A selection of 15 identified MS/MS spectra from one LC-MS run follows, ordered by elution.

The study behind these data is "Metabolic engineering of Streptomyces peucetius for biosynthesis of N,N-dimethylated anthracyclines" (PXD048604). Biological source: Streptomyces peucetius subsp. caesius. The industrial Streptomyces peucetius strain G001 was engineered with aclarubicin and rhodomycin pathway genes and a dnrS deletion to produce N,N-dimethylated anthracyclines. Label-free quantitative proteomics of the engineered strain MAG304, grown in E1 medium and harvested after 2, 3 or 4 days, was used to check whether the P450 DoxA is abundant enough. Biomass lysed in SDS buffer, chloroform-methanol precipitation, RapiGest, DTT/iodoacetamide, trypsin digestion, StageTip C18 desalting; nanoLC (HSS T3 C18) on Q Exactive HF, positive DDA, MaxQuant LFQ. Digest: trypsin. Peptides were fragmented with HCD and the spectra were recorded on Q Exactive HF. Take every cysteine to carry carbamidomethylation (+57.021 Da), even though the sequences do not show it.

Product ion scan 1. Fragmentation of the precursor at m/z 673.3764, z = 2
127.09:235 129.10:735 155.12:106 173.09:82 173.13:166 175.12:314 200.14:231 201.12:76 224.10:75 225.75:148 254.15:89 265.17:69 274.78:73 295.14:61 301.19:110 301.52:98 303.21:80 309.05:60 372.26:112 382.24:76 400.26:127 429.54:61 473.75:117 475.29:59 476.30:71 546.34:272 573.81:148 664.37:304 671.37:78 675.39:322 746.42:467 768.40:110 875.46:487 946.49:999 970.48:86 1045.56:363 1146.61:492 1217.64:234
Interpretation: KATVAEAEAATKR
Posterior probability: 99%
Other possibilities: n/a
Annotation: y1 = 175.12, y2 = 303.21, y4 = 475.29, y5 = 546.34, y6 = 675.39, y7 = 746.42, y8 = 875.46, y9 = 946.49, y9²⁺ = 473.75, y10 = 1045.56, y11 = 1146.61, y11²⁺ = 573.81, y12 = 1217.64, b2 = 200.14, b3 = 301.19, b4 = 400.26, b7 = 671.37, b4-H2O = 382.24, a4 = 372.26, precursor-H2O²⁺ = 664.37, int. AT = 173.09, int. TV-CO = 173.13, int. TV = 201.12

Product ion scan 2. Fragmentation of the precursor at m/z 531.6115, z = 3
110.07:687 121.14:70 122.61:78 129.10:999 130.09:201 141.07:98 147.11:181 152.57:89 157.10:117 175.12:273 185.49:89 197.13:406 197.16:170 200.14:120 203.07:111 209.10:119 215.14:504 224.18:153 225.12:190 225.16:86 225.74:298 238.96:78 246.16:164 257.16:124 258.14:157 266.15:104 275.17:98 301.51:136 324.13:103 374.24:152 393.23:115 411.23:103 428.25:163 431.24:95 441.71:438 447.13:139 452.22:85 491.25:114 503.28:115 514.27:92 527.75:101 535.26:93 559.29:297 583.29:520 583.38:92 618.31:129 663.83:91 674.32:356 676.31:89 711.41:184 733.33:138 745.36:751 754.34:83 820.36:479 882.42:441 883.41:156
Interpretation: KLADPSVHADQANAR
Posterior probability: 99%
Other possibilities: n/a
Annotation: y1 = 175.12, y2 = 246.16, y4 = 431.24, y5 = 559.29, y6 = 674.32, y7 = 745.36, y8 = 882.42, y8²⁺ = 441.71, y9²⁺ = 491.25, y11²⁺ = 583.29, y13²⁺ = 676.31, b4 = 428.25, b7 = 711.41, b2-H2O = 224.18, b2-NH3 = 225.16, b4-NH3 = 411.23, int. HA = 209.10, int. HAD = 324.13, H immonium = 110.07
Likely co-fragmented peptide: ELSDDEVQK, 2+, precursor 531.75. Ions: y1 = 147.11, y2 = 275.17, y3 = 374.24, y4 = 503.28, y5 = 618.31, y6 = 733.33, y7 = 820.36

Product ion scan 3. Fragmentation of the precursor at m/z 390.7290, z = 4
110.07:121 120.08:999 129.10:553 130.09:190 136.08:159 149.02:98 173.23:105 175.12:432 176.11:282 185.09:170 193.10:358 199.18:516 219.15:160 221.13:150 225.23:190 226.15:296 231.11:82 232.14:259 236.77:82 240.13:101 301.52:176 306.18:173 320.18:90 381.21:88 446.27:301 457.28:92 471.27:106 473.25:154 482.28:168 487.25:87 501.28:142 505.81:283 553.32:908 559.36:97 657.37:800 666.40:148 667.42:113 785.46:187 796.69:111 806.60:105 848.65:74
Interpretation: VFTTTPKKPNSALR
Posterior probability: 90%
Other possibilities: n/a
Annotation: y1 = 175.12, y4 = 446.27, y6 = 657.37, y7 = 785.46, y8²⁺ = 457.28, y9²⁺ = 505.81, y6-H2O²⁺ = 320.18, a2 = 219.15, F immonium = 120.08

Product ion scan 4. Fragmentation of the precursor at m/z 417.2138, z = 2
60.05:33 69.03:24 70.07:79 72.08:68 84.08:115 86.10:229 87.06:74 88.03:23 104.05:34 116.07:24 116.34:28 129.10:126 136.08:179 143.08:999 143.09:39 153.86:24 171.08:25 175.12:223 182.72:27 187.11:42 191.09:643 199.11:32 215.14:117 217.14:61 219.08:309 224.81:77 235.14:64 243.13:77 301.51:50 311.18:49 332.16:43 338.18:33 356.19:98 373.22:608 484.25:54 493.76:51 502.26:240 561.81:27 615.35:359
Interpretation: SMLEPTR
Posterior probability: 98%
Other possibilities: n/a
Annotation: y1 = 175.12, y3 = 373.22, y4 = 502.26, y5 = 615.35, b2 = 219.08, b3 = 332.16, y3-NH3 = 356.19, y4-H2O = 484.25, a1 = 60.05, a2 = 191.09, int. LE-CO = 215.14, int. LE = 243.13, P immonium = 70.07, L/I immonium = 86.10, M immonium = 104.05

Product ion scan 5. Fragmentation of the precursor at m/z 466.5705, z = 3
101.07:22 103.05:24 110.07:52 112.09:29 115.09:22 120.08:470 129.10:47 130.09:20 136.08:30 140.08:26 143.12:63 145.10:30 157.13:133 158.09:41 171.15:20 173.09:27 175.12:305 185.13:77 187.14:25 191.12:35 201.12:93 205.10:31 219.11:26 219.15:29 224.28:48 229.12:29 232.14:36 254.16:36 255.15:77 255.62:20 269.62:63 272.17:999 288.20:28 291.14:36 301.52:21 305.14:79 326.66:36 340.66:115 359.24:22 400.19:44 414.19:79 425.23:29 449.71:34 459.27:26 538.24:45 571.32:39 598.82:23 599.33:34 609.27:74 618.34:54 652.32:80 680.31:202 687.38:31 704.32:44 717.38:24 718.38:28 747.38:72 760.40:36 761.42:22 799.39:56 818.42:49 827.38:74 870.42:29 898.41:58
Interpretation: HRDEAAFAIDPR
Posterior probability: 99%
Other possibilities: n/a
Annotation: y1 = 175.12, y2 = 272.17, y5 = 571.32, y6 = 718.38, b3²⁺ = 205.10, b4 = 538.24, b4²⁺ = 269.62, b5 = 609.27, b5²⁺ = 305.14, b6 = 680.31, b6²⁺ = 340.66, b7 = 827.38, b7²⁺ = 414.19, b8 = 898.41, b8²⁺ = 449.71, y1-NH3 = 158.09, y2-H2O = 254.16, y2-NH3 = 255.15, a6 = 652.32, a7 = 799.39, a8 = 870.42, int. AI-CO = 157.13, int. AI = 185.13, int. AF-CO = 191.12, int. ID-CO = 201.12, int. AF = 219.11, int. ID = 229.12, H immonium = 110.07, R-NH3 immonium = 112.09, F immonium = 120.08

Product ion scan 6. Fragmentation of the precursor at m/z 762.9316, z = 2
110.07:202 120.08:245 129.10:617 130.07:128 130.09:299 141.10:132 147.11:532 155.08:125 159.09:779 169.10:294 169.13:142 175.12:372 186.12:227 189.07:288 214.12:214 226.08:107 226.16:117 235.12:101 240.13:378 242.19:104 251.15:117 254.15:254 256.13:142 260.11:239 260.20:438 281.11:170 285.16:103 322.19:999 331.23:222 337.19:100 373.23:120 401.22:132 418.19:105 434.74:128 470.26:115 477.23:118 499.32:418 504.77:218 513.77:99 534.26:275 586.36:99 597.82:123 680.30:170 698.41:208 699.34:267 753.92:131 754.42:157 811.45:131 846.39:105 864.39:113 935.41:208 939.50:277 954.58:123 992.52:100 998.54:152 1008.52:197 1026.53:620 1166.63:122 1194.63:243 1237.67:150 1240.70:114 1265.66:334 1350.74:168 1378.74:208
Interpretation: EGLRNVAAGASPAALK
Posterior probability: 99%
Other possibilities: n/a
Annotation: y1 = 147.11, y2 = 260.20, y3 = 331.23, y5 = 499.32, y6 = 586.36, y15²⁺ = 698.41, b8 = 811.45, b9²⁺ = 434.74, b10 = 939.50, b10²⁺ = 470.26, b11 = 1026.53, b11²⁺ = 513.77, b13 = 1194.63, b13²⁺ = 597.82, b14 = 1265.66, b15 = 1378.74, y1-H2O = 129.10, y1-NH3 = 130.09, y2-H2O = 242.19, b11-H2O = 1008.52, b11-H2O²⁺ = 504.77, a11 = 998.54, a13 = 1166.63, a14 = 1237.67, a15 = 1350.74, precursor-H2O²⁺ = 753.92, precursor-NH3²⁺ = 754.42, int. PAA = 240.13, int. ASP = 256.13, int. NVA = 285.16

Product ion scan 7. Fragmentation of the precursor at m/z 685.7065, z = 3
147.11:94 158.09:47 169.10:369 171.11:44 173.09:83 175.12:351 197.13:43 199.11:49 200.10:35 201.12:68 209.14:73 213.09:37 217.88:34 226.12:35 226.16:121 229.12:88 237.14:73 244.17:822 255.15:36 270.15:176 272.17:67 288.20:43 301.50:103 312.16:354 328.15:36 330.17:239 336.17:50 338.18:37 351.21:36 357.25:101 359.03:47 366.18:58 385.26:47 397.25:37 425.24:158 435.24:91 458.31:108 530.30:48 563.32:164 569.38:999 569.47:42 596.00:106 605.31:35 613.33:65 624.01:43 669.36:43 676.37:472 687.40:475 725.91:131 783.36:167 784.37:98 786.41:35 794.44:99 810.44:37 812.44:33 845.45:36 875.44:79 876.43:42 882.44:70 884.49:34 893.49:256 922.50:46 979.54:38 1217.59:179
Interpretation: PATPTHVPEPSRTDPALIR
Posterior probability: 99%
Other possibilities: n/a
Annotation: y1 = 175.12, y2 = 288.20, y5 = 569.38, y10²⁺ = 563.32, y12²⁺ = 676.37, y13²⁺ = 725.91, y14²⁺ = 794.44, y16²⁺ = 893.49, y16³⁺ = 596.00, y18²⁺ = 979.54, b2 = 169.10, b3 = 270.15, b6 = 605.31, y1-NH3 = 158.09, y16-H2O²⁺ = 884.49, b17-H2O²⁺ = 875.44, int. TP-CO = 171.11, int. AT = 173.09, int. VP = 197.13, int. TP = 199.11, int. HV-CO = 209.14, int. DP = 213.09, int. HV = 237.14, int. PTH = 336.17, int. THV = 338.18, int. PTHV = 435.24

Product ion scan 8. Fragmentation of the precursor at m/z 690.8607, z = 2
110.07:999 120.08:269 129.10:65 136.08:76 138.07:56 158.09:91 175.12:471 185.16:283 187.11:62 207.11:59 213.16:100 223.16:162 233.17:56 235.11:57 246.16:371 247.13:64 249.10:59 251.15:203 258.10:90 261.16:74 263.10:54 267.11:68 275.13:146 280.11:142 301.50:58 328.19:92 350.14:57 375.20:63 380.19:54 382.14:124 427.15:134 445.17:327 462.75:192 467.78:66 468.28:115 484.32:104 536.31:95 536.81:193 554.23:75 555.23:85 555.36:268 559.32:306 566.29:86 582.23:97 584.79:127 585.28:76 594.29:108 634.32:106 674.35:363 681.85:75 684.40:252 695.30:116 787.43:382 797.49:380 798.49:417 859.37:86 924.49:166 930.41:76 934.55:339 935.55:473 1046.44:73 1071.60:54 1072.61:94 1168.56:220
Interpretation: IVDEHLDAIEAR
Posterior probability: 99%
Other possibilities: n/a
Annotation: y1 = 175.12, y2 = 246.16, y3 = 375.20, y5 = 559.32, y6 = 674.35, y7 = 787.43, y8 = 924.49, y8²⁺ = 462.75, y10 = 1168.56, y10²⁺ = 584.79, y11²⁺ = 634.32, b2 = 213.16, b3 = 328.19, b5 = 594.29, y1-NH3 = 158.09, a2 = 185.16, a5 = 566.29, precursor-H2O²⁺ = 681.85, int. HL-CO = 223.16, int. EH-H2O = 249.10, int. HL = 251.15, int. EH = 267.11, int. EHL = 380.19, int. DEH = 382.14, H immonium = 110.07

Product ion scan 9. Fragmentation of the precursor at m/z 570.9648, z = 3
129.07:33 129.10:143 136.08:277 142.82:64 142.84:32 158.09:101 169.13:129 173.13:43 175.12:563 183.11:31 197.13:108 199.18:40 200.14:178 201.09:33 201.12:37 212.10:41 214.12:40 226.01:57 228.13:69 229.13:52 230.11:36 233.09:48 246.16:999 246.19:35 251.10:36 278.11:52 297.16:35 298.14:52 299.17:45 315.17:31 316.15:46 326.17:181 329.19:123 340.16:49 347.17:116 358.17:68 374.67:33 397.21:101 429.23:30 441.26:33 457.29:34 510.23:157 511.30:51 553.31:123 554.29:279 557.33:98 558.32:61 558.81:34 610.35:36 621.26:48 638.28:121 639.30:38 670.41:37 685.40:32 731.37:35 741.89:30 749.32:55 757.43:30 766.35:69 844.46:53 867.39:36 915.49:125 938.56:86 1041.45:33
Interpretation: KIDSLISSTQQYGDR
Posterior probability: 90%
Other possibilities: n/a
Annotation: y1 = 175.12, y3 = 347.17, y4 = 510.23, y5 = 638.28, y6 = 766.35, y7 = 867.39, y9 = 1041.45, b5 = 557.33, b6 = 670.41, b7 = 757.43, y1-NH3 = 158.09, y5-NH3 = 621.26, y6-NH3 = 749.32, y6-H2O²⁺ = 374.67, int. IDS-H2O = 298.14, int. IDS = 316.15, int. TQQ-H2O = 340.16, int. TQQ = 358.17, Y immonium = 136.08

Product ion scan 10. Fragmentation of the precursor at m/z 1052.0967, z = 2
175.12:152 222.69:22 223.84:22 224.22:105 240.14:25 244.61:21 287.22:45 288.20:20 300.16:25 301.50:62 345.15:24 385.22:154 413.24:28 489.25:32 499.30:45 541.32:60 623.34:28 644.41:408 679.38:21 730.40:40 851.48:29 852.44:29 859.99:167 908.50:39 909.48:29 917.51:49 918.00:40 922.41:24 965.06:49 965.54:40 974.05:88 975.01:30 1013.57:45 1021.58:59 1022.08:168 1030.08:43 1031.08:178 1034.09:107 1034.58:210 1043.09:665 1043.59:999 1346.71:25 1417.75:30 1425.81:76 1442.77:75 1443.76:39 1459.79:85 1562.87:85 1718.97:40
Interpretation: IRDRHPQVTAVADTAALIR
Posterior probability: 90%
Other possibilities: n/a
Annotation: y1 = 175.12, y2 = 288.20, y6 = 644.41, y14 = 1425.81, y15 = 1562.87, y16 = 1718.97, y16²⁺ = 859.99, y17²⁺ = 917.51, b3 = 385.22, b4 = 541.32, b13 = 1459.79, b13²⁺ = 730.40, b17²⁺ = 908.50, y16-NH3²⁺ = 851.48, precursor-H2O²⁺ = 1043.09, precursor-NH3²⁺ = 1043.59

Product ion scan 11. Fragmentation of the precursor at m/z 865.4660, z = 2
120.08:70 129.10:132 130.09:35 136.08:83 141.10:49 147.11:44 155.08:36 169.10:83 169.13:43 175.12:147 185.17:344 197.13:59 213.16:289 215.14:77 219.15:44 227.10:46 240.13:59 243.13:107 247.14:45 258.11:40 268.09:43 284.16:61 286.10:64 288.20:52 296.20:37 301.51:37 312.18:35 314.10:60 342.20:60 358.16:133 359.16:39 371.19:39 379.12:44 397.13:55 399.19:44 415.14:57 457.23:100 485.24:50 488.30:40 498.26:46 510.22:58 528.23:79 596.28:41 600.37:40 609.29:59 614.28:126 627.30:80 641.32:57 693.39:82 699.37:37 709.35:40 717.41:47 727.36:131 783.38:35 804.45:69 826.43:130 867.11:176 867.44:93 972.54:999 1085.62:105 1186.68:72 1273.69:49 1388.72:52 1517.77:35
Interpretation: VLEDSTLPASTQELVK
Posterior probability: 99%
Other possibilities: n/a
Annotation: y1 = 147.11, y4 = 488.30, y6 = 717.41, y7 = 804.45, y9 = 972.54, y10 = 1085.62, y11 = 1186.68, y12 = 1273.69, y13 = 1388.72, y14 = 1517.77, b2 = 213.16, b3 = 342.20, b4 = 457.23, y1-H2O = 129.10, y1-NH3 = 130.09, b6-H2O = 627.30, a2 = 185.17, int. PA-CO = 141.10, int. PA = 169.10, int. TL-H2O = 197.13, int. TL = 215.14, int. LE = 243.13, int. QE = 258.11, int. LED = 358.16, int. TQE = 359.16, int. QEL = 371.19, int. PASTQ = 485.24, int. PASTQE = 614.28

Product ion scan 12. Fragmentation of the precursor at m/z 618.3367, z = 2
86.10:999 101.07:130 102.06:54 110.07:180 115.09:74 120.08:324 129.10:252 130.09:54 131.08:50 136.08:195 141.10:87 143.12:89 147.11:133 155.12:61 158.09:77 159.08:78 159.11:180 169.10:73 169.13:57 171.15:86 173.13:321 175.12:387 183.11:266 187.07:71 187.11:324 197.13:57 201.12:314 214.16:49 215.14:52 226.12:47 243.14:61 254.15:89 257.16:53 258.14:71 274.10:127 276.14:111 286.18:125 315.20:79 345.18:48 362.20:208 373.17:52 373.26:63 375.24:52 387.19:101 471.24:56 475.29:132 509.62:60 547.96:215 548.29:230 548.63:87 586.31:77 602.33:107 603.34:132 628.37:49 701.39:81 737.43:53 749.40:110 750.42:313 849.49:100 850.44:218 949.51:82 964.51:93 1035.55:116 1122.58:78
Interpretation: LSADVFQLSQK
Posterior probability: 99%
Other possibilities: n/a
Annotation: y1 = 147.11, y3 = 362.20, y4 = 475.29, y6 = 750.42, y7 = 849.49, y8 = 964.51, y9 = 1035.55, y10 = 1122.58, b2 = 201.12, b4 = 387.19, y1-H2O = 129.10, y1-NH3 = 130.09, y2-H2O = 257.16, y2-NH3 = 258.14, y3-NH3 = 345.18, b2-H2O = 183.11, b3-H2O = 254.15, a2 = 173.13, int. SA-CO = 131.08, int. SA = 159.08, int. AD = 187.07, int. SAD = 274.10, int. FQ = 276.14, int. SADV = 373.17, L/I immonium = 86.10, Q immonium = 101.07, F immonium = 120.08
Likely co-fragmented peptide: SVVVTFGGDVVR, 2+, precursor 617.84. Ions: y1 = 175.12, b2 = 187.11, b3 = 286.18, y3 = 373.26, y6 = 602.33, y7 = 749.40, y8 = 850.44, y9 = 949.51

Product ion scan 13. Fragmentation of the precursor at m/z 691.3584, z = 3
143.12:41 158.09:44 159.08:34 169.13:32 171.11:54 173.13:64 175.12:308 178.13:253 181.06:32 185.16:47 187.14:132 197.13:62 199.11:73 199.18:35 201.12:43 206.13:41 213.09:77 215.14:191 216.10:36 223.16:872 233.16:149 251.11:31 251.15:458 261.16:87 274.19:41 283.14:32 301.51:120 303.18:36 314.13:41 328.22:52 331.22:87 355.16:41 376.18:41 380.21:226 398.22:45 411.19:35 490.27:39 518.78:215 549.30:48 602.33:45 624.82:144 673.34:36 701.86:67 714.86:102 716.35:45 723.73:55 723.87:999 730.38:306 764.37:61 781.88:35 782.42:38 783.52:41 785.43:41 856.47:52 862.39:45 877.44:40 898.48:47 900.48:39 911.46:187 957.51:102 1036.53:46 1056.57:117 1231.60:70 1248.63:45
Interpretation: HIFIDPTPDAALSYAERR
Posterior probability: 90%
Other possibilities: n/a
Annotation: y1 = 175.12, y2 = 331.22, y9²⁺ = 518.78, y11 = 1248.63, y11²⁺ = 624.82, y13²⁺ = 723.87, y16²⁺ = 911.46, b2 = 251.15, b3 = 398.22, y1-NH3 = 158.09, y6-NH3 = 764.37, y11-NH3 = 1231.60, y13-H2O²⁺ = 714.86, b3-H2O = 380.21, a2 = 223.16, precursor²⁺ = 1036.53, int. PT-CO = 171.11, int. LS-CO = 173.13, int. PT = 199.11, int. LS = 201.12, int. DP = 213.09, int. IF-CO = 233.16, int. IF = 261.16, int. DPT = 314.13, int. FID = 376.18, int. DPTP = 411.19

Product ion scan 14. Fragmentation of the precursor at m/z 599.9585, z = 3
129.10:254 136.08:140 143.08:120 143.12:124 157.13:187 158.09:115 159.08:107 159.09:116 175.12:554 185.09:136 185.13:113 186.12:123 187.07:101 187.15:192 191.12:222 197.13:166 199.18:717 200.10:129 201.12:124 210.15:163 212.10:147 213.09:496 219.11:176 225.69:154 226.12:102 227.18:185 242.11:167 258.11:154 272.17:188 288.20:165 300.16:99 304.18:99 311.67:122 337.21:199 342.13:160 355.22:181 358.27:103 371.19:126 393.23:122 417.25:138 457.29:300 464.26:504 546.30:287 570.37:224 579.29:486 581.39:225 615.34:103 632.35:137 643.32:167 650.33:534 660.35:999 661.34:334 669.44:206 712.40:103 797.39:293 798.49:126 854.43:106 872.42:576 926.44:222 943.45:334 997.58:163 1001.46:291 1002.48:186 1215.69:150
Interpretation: RFLENPDEFADAFAR
Posterior probability: 99%
Other possibilities: n/a
Annotation: y1 = 175.12, y3 = 393.23, y4 = 464.26, y5 = 579.29, y6 = 650.33, y7 = 797.39, y8 = 926.44, b2 = 304.18, b3 = 417.25, b4 = 546.30, b5 = 660.35, b7 = 872.42, b8 = 1001.46, y1-NH3 = 158.09, b5-NH3 = 643.32, int. ADA = 258.11, int. PDE = 342.13

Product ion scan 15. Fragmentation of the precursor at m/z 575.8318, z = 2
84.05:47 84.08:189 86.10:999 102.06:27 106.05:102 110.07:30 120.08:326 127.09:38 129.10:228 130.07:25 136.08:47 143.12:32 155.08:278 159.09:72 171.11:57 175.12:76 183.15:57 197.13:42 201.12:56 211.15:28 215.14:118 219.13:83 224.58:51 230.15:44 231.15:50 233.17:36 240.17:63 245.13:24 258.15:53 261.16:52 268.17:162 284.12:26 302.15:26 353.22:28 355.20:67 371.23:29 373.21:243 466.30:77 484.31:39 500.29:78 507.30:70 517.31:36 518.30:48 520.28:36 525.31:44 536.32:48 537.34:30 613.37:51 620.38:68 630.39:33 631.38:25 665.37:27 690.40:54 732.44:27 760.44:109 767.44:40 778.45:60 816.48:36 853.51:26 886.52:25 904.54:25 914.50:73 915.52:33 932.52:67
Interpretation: ELKIFFPGLS
Posterior probability: 99%
Other possibilities: n/a
Annotation: y1 = 106.05, y2 = 219.13, y4 = 373.21, y5 = 520.28, b3 = 371.23, b4 = 484.31, b5 = 631.38, b6 = 778.45, b8 = 932.52, y2-H2O = 201.12, y3-H2O = 258.15, y4-H2O = 355.20, b3-H2O = 353.22, b4-H2O = 466.30, b5-H2O = 613.37, b6-H2O = 760.44, a1 = 102.06, a2 = 215.14, int. PG-CO = 127.09, int. GL-CO = 143.12, int. PG = 155.08, int. GL = 171.11, int. IF-CO = 233.17, int. FP = 245.13, int. IF = 261.16, int. PGL = 268.17, int. FPG = 302.15, int. KIFF = 536.32, E-H2O immonium = 84.05, K-NH3 immonium = 84.08, L/I immonium = 86.10, F immonium = 120.08